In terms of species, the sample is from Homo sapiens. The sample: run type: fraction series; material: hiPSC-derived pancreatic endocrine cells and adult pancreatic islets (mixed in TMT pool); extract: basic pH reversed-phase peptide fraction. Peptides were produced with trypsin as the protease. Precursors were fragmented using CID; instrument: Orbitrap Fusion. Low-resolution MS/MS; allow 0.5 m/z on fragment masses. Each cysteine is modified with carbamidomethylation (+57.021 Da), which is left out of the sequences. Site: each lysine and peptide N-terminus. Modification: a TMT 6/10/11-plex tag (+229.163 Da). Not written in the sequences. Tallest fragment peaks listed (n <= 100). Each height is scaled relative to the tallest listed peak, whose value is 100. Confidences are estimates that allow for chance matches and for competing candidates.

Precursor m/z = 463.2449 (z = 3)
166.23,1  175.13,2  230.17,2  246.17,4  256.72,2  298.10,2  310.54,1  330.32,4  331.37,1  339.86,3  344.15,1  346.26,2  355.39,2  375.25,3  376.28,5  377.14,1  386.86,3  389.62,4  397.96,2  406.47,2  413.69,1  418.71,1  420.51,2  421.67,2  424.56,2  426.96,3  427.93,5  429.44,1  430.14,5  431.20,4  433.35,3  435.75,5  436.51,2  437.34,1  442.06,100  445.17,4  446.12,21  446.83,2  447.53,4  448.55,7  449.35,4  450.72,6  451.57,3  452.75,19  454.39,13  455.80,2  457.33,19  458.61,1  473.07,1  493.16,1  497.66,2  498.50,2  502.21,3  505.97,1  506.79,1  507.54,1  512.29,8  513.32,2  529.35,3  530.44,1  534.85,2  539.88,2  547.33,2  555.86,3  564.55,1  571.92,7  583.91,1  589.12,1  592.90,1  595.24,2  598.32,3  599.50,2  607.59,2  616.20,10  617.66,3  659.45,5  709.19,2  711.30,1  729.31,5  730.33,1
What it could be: {"EGLSIM[Oxidation]HEAR": "very strong, 99%"}
Molecular formula: C55[13C]4H99N16[15N]O19S | Error: +0.0 ppm | Bond coverage: 6 of 9 | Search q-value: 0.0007 | Taxon: Homo sapiens | Neutral mass: 1386.713 Da | Order taken from the database: E1-L3, A9-R10
Fragment annotation:
  246.17 y2+
  375.25 y3+
  512.29 y4+
  659.45 y5+
  330.32 y5++
  386.86 y6++
  529.35 b3+
  616.20 b4+
  729.31 b5+
  571.92 b8++
  457.33 prec-H2O+++
  513.32 y4+ isotope
  730.33 b5+ isotope